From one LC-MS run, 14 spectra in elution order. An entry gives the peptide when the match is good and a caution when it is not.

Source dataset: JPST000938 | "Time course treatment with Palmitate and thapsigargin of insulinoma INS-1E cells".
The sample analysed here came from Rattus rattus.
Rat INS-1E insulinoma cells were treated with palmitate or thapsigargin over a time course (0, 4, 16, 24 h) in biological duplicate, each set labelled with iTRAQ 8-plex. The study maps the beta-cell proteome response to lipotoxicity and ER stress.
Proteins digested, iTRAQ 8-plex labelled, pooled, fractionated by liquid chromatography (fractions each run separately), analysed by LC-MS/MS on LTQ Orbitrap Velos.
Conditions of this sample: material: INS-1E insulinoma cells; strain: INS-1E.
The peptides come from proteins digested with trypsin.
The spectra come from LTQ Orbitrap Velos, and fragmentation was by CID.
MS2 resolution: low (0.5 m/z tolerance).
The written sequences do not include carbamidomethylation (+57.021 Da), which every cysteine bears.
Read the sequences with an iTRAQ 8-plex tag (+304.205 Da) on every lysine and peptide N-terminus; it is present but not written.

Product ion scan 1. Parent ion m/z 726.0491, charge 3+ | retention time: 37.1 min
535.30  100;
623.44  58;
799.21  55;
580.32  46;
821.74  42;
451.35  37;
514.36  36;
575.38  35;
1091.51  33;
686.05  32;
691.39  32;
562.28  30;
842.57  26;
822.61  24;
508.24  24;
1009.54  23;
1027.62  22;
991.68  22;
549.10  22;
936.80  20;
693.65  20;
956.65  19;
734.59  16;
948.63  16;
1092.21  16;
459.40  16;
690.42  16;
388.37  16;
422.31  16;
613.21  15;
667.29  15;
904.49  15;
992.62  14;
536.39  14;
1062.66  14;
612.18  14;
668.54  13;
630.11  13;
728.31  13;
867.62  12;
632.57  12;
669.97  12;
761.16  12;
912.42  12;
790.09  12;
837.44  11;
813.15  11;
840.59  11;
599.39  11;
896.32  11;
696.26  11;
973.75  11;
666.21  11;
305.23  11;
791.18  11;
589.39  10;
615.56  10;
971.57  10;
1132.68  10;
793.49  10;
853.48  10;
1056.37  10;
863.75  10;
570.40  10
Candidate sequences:
1) TEPPLNAS(-h2o)AGDQEEK (70%)
2) TEPPLNASAGD(-h2o)QEEK (15%)
These differ only in where the modification sits.
Assignments for the first candidate: 451.35 = y1 | 580.32 = y2 | 837.44 = y4 | 1009.54 = y6 | 575.38 = y8^2 | 821.74 = y13^2 | 535.30 = b2 | 842.57 = b5 | 956.65 = b6 | 1027.62 = b7 | 514.36 = b7^2 | 549.10 = b8^2 | 734.59 = b12^2 | 799.21 = b13^2 | 691.39 = y3-H2O | 790.09 = b13-H2O^2 | 536.39 = b2 iso1

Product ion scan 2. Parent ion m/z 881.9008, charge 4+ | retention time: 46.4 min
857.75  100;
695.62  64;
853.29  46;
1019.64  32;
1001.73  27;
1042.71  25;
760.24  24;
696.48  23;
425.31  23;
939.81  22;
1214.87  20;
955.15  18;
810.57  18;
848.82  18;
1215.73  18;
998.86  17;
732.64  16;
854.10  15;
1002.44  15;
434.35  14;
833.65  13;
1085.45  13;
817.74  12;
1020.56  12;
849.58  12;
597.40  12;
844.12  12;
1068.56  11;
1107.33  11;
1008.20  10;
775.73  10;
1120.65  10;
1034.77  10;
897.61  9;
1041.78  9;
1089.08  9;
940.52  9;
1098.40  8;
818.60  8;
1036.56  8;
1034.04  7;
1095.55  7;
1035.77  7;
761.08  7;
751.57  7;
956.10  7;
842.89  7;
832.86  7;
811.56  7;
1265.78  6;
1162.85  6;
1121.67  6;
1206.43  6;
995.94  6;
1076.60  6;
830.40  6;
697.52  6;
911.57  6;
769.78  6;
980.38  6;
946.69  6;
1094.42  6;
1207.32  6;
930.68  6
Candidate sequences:
1) EYVNSTSEES(ph)HDEDEIRPVQQQDLHR (80%)
2) EYVNSTS(ph)EESHDEDEIRPVQQQDLHR (10%)
These differ only in where the modification sits.
Assignments for the first candidate: 425.31 = y3 | 1120.65 = y9 | 760.24 = y12^2 | 817.74 = y13^2 | 939.81 = y15^2 | 1008.20 = y16^2 | 434.35 = b1 | 597.40 = b2 | 810.57 = b4 | 946.69 = b13^2 | 930.68 = y15-H2O^2 | 1042.71 = y17-H3PO4^2 | 1107.33 = y18-H3PO4^2 | 1265.78 = y21-H3PO4^2 | 775.73 = b11-H3PO4^2 | 832.86 = b12-H3PO4^2 | 955.15 = b14-H3PO4^2 | 1019.64 = b15-H3PO4^2 | 695.62 = y11^2 or y17-H3PO4^3 | 897.61 = b5 or b13-H3PO4^2 | 1068.56 = b15^2 or b7-NH3 | 857.75 = prec-H3PO4^4 | 811.56 = b4 iso1 | 1121.67 = y9 iso1

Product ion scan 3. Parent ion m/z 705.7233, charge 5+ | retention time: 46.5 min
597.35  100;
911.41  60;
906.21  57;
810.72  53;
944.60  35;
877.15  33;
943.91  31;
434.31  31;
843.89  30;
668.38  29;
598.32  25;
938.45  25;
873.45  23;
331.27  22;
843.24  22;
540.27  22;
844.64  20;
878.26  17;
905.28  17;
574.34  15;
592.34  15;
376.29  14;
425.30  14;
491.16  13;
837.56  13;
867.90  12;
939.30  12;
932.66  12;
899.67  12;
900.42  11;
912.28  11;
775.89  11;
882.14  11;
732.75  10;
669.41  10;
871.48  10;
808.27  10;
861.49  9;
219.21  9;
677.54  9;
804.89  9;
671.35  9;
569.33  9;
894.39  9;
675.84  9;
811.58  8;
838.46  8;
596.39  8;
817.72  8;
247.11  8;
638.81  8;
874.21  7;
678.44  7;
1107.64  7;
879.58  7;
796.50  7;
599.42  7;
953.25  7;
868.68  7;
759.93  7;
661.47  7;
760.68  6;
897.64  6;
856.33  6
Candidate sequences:
1) EYVNSTS(ph)EESHDEDEIRPVQQQDLHR (50%)
2) EYVNS(ph)TSEESHDEDEIRPVQQQDLHR (20%)
3) EYVNSTSEES(ph)HDEDEIRPVQQQDLHR (15%)
4) EYVNST(ph)SEESHDEDEIRPVQQQDLHR (5%)
These differ only in where the modification sits.
Assignments for the first candidate: 425.30 = y3 | 540.27 = y4 | 668.38 = y5 | 796.50 = y6 | 759.93 = y12^2 | 817.72 = y13^2 | 843.24 = y20^3 | 877.15 = y21^3 | 906.21 = y22^3 | 943.91 = y23^3 | 434.31 = b1 | 597.35 = b2 | 867.90 = b19^3 | 810.72 = y20-H3PO4^3 | 911.41 = y23-H3PO4^3 | 879.58 = b5-H2O | 569.33 = a2 | 882.14 = y14^2 or b12^2 | 598.32 = b2 iso1 | 669.41 = y5 iso1

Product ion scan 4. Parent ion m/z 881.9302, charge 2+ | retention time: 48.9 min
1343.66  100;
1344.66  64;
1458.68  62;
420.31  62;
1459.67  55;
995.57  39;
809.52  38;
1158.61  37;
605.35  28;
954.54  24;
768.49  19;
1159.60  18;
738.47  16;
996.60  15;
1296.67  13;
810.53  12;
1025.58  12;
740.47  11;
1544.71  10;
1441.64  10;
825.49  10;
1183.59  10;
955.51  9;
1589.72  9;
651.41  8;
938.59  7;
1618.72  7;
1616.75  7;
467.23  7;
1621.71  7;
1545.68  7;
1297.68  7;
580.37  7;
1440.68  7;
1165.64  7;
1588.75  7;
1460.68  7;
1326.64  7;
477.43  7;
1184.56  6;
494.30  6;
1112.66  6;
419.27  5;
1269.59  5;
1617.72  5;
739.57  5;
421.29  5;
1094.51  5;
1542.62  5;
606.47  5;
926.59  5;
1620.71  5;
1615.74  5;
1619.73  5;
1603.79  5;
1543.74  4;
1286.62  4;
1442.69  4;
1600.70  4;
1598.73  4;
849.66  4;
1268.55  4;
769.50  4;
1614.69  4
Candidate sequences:
1) N(deam)GQYGEASALYER (98%)
Monoisotopic mass: 1761.8476 Da
Bond coverage: 11 of 12
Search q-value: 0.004
Stretches of unproven order: Y11-E12
Assignments: 467.23 = y3 | 580.37 = y4 | 651.41 = y5 | 738.47 = y6 | 809.52 = y7 | 938.59 = y8 | 995.57 = y9 | 1158.61 = y10 | 1286.62 = y11 | 1343.66 = y12 | 420.31 = b1 | 477.43 = b2 | 605.35 = b3 | 768.49 = b4 | 825.49 = b5 | 954.54 = b6 | 1025.58 = b7 | 1112.66 = b8 | 1183.59 = b9 | 1296.67 = b10 | 1588.75 = b12 | 1269.59 = y11-NH3 | 1326.64 = y12-NH3 | 1094.51 = b8-H2O | 1165.64 = b9-H2O | 1441.64 = b11-H2O | 740.47 = a4 | 926.59 = a6 | 421.29 = b1 iso1 | 606.47 = b3 iso1 | 739.57 = y6 iso1 | 769.50 = b4 iso1 | 810.53 = y7 iso1 | 955.51 = b6 iso1 | 996.60 = y9 iso1 | 1159.60 = y10 iso1 | 1184.56 = b9 iso1 | 1297.68 = b10 iso1 | 1344.66 = y12 iso1

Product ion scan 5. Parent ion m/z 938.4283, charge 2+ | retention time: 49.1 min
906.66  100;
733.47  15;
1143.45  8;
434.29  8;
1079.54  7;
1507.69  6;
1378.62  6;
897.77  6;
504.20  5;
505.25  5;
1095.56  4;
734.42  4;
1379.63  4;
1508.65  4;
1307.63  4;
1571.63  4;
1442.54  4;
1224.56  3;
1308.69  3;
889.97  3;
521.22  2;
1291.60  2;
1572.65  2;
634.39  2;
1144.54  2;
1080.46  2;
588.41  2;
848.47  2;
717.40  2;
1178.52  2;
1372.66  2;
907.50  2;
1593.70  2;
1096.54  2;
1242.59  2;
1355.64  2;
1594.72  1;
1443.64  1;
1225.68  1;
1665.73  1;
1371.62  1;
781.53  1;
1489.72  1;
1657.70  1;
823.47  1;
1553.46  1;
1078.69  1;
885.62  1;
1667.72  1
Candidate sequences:
1) EAM(ox)ECSDVIW(diox)QR (85%)
Monoisotopic mass: 1874.8446 Da
Bond coverage: 5 of 11
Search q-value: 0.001
Stretches of unproven order: A2-E4, C5-D7, W10-R12
Assignments: 521.22 = y3 | 733.47 = y5 | 1095.56 = y8 | 1442.54 = y11 | 434.29 = b1 | 1143.45 = b7 | 1242.59 = b8 | 1355.64 = b9 | 504.20 = y3-NH3 | 734.42 = y5 iso1 | 1096.54 = y8 iso1 | 1144.54 = b7 iso1 | 1443.64 = y11 iso1

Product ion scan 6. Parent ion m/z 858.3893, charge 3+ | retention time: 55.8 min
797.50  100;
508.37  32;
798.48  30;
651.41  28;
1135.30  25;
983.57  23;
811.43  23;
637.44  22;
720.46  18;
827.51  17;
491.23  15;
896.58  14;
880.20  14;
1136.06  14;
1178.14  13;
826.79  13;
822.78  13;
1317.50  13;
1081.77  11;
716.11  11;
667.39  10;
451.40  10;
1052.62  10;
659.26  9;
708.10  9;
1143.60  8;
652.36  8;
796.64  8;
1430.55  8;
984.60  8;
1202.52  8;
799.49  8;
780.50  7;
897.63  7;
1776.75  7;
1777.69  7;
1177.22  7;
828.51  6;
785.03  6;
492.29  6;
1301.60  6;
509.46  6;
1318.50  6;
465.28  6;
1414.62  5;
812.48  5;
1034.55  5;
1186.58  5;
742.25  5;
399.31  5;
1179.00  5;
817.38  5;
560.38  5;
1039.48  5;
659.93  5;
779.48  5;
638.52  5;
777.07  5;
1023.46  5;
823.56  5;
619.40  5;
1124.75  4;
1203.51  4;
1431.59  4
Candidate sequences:
1) CSVCP(ox)DYDLCSVCEGK (70%)
Assignments: 451.40 = y1 | 508.37 = y2 | 637.44 = y3 | 797.50 = y4 | 399.31 = y4^2 | 896.58 = y5 | 983.57 = y6 | 1143.60 = y7 | 465.28 = b1 | 651.41 = b3 | 811.43 = b4 | 1039.48 = b6 | 1202.52 = b7 | 1317.50 = b8 | 659.26 = b8^2 | 1430.55 = b9 | 716.11 = b9^2 | 1776.75 = b12 | 619.40 = y3-H2O | 779.48 = y4-H2O | 780.50 = y4-NH3 | 880.20 = b12-H2O^2 | 509.46 = y2 iso1 | 638.52 = y3 iso1 | 652.36 = b3 iso1 | 798.48 = y4 iso1 | 812.48 = b4 iso1 | 897.63 = y5 iso1 | 984.60 = y6 iso1 | 1203.51 = b7 iso1 | 1318.50 = b8 iso1 | 1431.59 = b9 iso1 | 1777.69 = b12 iso1

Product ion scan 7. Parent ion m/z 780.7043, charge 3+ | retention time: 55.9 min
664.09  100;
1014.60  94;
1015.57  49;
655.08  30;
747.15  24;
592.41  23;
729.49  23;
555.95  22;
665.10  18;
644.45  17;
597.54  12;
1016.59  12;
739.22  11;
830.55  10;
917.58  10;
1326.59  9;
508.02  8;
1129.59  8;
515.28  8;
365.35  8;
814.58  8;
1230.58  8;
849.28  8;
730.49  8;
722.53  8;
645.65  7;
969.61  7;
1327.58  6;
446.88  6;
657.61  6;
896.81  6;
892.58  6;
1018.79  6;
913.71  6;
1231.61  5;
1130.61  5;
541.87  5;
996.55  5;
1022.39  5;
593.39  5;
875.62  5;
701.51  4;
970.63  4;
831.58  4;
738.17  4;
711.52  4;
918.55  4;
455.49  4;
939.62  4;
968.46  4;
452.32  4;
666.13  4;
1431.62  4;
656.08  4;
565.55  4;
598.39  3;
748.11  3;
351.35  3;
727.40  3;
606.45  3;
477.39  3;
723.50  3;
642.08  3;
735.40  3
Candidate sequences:
1) TADHYW(diox)TDPSADELVQR (90%)
Monoisotopic mass: 2339.0973 Da
Bond coverage: 11 of 16
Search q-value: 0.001
Stretches of unproven order: T1-A2, A11-D12, L14-R17
Assignments: 515.28 = y4 | 644.45 = y5 | 830.55 = y7 | 917.58 = y8 | 1014.60 = y9 | 508.02 = y9^2 | 1129.59 = y10 | 565.55 = y10^2 | 1230.58 = y11 | 477.39 = b2 | 592.41 = b3 | 729.49 = b4 | 365.35 = b4^2 | 892.58 = b5 | 446.88 = b5^2 | 555.95 = b6^2 | 606.45 = b7^2 | 1326.59 = b8 | 664.09 = b8^2 | 913.71 = b13^2 | 996.55 = y9-H2O | 711.52 = b4-H2O | 597.54 = b7-H2O^2 | 655.08 = b8-H2O^2 | 747.15 = b10-H2O^2 | 593.39 = b3 iso1 | 645.65 = y5 iso1 | 730.49 = b4 iso1 | 831.58 = y7 iso1 | 918.55 = y8 iso1 | 1015.57 = y9 iso1 | 1130.61 = y10 iso1 | 1231.61 = y11 iso1 | 1327.58 = b8 iso1

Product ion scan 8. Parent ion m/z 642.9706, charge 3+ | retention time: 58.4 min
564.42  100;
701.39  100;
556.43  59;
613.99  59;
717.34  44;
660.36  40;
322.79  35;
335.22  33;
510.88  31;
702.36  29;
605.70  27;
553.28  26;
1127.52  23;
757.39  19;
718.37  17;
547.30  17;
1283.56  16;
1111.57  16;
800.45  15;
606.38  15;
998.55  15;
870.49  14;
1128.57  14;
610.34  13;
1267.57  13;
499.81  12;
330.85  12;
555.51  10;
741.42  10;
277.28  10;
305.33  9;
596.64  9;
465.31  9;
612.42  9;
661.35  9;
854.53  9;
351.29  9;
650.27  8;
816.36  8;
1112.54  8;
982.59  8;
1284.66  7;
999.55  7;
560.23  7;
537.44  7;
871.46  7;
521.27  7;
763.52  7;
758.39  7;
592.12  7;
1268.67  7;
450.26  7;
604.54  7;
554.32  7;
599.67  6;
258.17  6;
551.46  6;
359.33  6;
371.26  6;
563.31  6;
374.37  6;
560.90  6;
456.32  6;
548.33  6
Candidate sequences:
1) CFELQEVGP(ox)PDCR (50%)
2) CFELQEVGPP(ox)DCR (25%)
These differ only in where the modification sits.
Assignments for the first candidate: 335.22 = y2 | 450.26 = y3 | 547.30 = y4 | 660.36 = y5 | 330.85 = y5^2 | 717.34 = y6 | 359.33 = y6^2 | 816.36 = y7 | 537.44 = y9^2 | 465.31 = b1 | 612.42 = b2 | 741.42 = b3 | 854.53 = b4 | 982.59 = b5 | 1111.57 = b6 | 556.43 = b6^2 | 605.70 = b7^2 | 1267.57 = b8 | 548.33 = y4 iso1 | 661.35 = y5 iso1 | 718.37 = y6 iso1 | 1112.54 = b6 iso1 | 1268.67 = b8 iso1

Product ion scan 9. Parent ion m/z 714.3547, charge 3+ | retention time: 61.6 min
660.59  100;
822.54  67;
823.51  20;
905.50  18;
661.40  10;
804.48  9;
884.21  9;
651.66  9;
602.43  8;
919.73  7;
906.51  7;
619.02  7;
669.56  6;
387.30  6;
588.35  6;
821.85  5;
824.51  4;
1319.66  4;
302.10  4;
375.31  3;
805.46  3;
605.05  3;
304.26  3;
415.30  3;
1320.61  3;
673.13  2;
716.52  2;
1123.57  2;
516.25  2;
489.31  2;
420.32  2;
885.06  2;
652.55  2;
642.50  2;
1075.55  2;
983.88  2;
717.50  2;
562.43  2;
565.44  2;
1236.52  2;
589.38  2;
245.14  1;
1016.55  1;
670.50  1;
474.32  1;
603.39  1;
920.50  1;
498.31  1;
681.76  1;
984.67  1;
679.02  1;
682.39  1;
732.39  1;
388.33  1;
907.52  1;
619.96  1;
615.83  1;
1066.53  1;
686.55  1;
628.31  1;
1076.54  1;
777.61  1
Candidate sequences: no reliable match

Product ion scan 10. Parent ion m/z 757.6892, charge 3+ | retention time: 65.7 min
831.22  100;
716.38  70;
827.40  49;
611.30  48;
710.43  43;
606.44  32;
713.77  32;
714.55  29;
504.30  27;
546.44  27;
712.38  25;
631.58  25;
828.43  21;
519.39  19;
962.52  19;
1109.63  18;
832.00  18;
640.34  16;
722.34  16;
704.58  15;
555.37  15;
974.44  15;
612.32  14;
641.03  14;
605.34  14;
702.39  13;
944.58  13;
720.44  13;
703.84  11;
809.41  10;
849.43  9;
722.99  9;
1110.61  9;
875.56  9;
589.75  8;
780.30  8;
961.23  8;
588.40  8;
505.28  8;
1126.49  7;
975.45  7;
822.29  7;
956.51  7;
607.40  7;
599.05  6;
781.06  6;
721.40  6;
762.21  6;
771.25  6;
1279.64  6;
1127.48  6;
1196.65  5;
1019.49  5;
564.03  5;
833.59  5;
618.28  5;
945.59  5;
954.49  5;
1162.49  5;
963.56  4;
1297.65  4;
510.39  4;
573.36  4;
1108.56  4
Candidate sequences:
1) TLSPGDSFSTFDTP(ox)YCR (70%)
Assignments: 611.30 = y4 | 712.38 = y5 | 827.40 = y6 | 974.44 = y7 | 1162.49 = y9 | 833.59 = y14^2 | 519.39 = b2 | 606.44 = b3 | 875.56 = b6 | 962.52 = b7 | 1109.63 = b8 | 555.37 = b8^2 | 1196.65 = b9 | 599.05 = b9^2 | 1297.65 = b10 | 722.99 = b11^2 | 831.22 = b13^2 | 809.41 = y6-H2O | 956.51 = y7-H2O | 588.40 = b3-H2O | 944.58 = b7-H2O | 546.44 = b8-H2O^2 | 1279.64 = b10-H2O | 640.34 = b10-H2O^2 | 713.77 = b11-H2O^2 | 607.40 = b3 iso1 | 612.32 = y4 iso1 | 828.43 = y6 iso1 | 945.59 = b7-H2O iso1 | 963.56 = b7 iso1 | 975.45 = y7 iso1 | 1110.61 = b8 iso1

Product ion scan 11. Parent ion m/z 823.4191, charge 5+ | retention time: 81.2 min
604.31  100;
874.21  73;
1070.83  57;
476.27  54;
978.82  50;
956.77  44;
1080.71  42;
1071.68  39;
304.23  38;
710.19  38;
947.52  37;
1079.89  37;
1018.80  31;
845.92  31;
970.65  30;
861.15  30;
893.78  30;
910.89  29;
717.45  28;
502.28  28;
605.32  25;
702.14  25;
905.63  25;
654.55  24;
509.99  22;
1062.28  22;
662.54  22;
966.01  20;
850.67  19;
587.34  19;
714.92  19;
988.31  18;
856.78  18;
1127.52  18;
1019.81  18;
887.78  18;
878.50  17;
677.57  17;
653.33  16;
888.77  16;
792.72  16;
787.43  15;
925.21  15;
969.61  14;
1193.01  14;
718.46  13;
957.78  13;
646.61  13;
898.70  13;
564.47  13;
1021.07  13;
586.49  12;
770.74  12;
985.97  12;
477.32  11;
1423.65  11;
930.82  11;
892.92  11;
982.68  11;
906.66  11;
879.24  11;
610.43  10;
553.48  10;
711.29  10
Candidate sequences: unknown

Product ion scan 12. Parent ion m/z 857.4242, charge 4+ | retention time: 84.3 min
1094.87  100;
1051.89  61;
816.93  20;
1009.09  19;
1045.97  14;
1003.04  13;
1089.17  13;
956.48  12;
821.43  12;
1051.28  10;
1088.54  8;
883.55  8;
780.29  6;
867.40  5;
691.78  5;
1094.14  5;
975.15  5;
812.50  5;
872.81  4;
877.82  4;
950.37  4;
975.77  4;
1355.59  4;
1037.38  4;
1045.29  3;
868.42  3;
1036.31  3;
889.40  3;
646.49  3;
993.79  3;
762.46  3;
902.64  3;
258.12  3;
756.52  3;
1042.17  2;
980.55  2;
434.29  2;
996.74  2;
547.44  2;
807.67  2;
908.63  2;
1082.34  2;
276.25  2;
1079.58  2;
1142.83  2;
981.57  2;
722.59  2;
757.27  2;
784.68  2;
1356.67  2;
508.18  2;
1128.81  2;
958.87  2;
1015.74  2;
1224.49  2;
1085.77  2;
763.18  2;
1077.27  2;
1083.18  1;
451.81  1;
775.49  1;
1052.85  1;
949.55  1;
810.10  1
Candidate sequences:
1) EIVQQLIDEYHAATRPDYISW(diox)GTQEQ (85%)
Monoisotopic mass: 3425.6682 Da
Bond coverage: 10 of 25
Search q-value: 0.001
Stretches of unproven order: L6-H11, A12-R15, P16-Y18, W21-Q24, E25-Q26
Assignments: 276.25 = y2 | 780.29 = y6 | 867.40 = y7 | 980.55 = y8 | 1355.59 = y11 | 877.82 = y15^2 | 434.29 = b1 | 547.44 = b2 | 646.49 = b3 | 902.64 = b5 | 1051.28 = b24^3 | 258.12 = y2-H2O | 868.42 = y7 iso1 | 1356.67 = y11 iso1

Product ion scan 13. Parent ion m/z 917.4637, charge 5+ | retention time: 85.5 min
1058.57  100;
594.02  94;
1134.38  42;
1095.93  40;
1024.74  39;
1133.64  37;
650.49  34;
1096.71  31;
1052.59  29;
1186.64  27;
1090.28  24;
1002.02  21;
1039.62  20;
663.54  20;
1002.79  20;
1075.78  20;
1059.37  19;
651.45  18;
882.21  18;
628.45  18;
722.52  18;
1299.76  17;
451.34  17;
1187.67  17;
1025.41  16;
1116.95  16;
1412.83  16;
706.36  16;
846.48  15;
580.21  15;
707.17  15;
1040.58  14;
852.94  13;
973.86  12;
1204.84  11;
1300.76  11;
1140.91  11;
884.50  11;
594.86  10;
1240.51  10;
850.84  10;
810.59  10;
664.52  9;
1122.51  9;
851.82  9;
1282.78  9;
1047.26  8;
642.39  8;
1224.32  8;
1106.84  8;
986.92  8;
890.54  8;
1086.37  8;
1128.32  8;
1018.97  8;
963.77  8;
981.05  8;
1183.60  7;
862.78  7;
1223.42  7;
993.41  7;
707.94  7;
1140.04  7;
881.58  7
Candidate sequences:
1) SGTIFDNFLITN(deam)DEAYAEEFGNETWGVTKAAEK isolated at M+2 (35%)
2) SGTIFDNFLITNDEAYAEEFGN(deam)ETWGVTKAAEK isolated at M+2 (35%)
3) SGTIFDNFLITNDEAYAEEFGNETWGVTKAAEK isolated at M+3 (10%)
4) SGTIFDN(deam)FLITNDEAYAEEFGNETWGVTKAAEK isolated at M+2 (5%)
A deamidated peptide is hard to tell from a heavier isotope of the unmodified one.
Assignments for the first candidate: 451.34 = y1 | 651.45 = y3 | 722.52 = y4 | 628.45 = y6^2 | 663.54 = b4 | 810.59 = b5 | 1039.62 = b7 | 1186.64 = b8 | 594.02 = b8^2 | 1299.76 = b9 | 650.49 = b9^2 | 1412.83 = b10 | 664.52 = b4 iso1 | 1040.58 = b7 iso1 | 1187.67 = b8 iso1 | 1300.76 = b9 iso1

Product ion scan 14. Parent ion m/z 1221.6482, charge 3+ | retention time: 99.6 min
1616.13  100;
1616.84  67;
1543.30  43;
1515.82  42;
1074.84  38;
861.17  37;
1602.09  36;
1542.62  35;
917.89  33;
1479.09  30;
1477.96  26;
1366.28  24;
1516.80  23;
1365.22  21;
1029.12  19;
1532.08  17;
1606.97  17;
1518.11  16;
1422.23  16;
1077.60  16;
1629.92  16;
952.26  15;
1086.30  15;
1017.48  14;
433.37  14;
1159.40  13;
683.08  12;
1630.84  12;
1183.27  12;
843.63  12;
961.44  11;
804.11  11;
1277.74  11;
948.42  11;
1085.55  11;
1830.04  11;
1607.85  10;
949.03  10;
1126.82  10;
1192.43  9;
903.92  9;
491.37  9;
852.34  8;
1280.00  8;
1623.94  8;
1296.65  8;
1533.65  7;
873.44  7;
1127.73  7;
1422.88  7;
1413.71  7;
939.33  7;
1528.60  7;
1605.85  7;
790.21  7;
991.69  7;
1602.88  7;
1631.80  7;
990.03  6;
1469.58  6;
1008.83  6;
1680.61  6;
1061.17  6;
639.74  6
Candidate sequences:
1) LSREEGTSLSLENLSLNPYEGLLLQFPFVA, carrying a sodium ion in place of a proton (+21.982 Da) at an undetermined site (90%)
Assignments: 433.37 = y4 | 1515.82 = y13 | 1629.92 = y14 | 1830.04 = y16 | 1077.60 = b7 | 1277.74 = b9 | 639.74 = b9^2 | 683.08 = b10^2 | 1477.96 = b11 | 1606.97 = b12 | 804.11 = b12^2 | 861.17 = b13^2 | 917.89 = b14^2 | 961.44 = b15^2 | 1017.48 = b16^2 | 1074.84 = b17^2 | 1365.22 = b22^2 | 1422.23 = b23^2 | 1542.62 = b25^2 | 1616.13 = b26^2 | 952.26 = b15-H2O^2 | 1008.83 = b16-H2O^2 | 1469.58 = b24-H2O^2 | 1533.65 = b25-H2O^2 | 1516.80 = y13 iso1 | 1607.85 = b12 iso1 | 1630.84 = y14 iso1